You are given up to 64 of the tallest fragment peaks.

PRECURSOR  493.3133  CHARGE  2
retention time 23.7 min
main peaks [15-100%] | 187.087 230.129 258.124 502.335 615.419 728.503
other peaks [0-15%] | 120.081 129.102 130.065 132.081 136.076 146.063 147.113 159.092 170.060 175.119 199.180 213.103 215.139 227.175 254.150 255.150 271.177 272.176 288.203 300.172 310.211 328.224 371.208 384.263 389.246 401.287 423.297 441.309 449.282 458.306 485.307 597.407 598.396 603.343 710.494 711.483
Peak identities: immonium W (159.092), y_1 (175.119), int(LI-CO) (199.180), int(IT) (215.139), int(LI) (227.175), a_2 (230.129), b_2 (258.124), y_2-NH3 (271.177), int(WL-CO) (272.176), y_2 (288.203), int(WL) (300.172), int(LIT-H2O) (310.211), int(LIT) (328.224), b_3 (371.208), y_3-NH3 (384.263), y_3 (401.287), int(LITI) (441.309), y_7-NH3^2 (449.282), y_4-NH3 (485.307), y_4 (502.335), y_5-H2O (597.407), y_5-NH3 (598.396), y_5 (615.419), y_6-H2O (710.494), y_6-NH3 (711.483), y_6 (728.503)
Possible sequences:
1) AWLITILR [99%]
Modifications: none | Calculated monoisotopic mass: 984.6120 Da | Mass error: +0.0 ppm | Share of listed intensity explained: 84% | From protein: RNA polymerase sigma factor (VC_1045, Q9KT60) | Organism: Vibrio cholerae | Observed mass: 984.612 Da | Order not shown by the fragments: A1-W2

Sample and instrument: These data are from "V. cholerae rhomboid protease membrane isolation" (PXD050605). The sample originates from Vibrio cholerae O1 biovar El Tor str. N16961. Sample conditions: strain: N16961; material: membrane fraction; fraction: gel band 10. The peptides come from proteins digested with trypsin. Mass spectrometer: Orbitrap Fusion Lumos.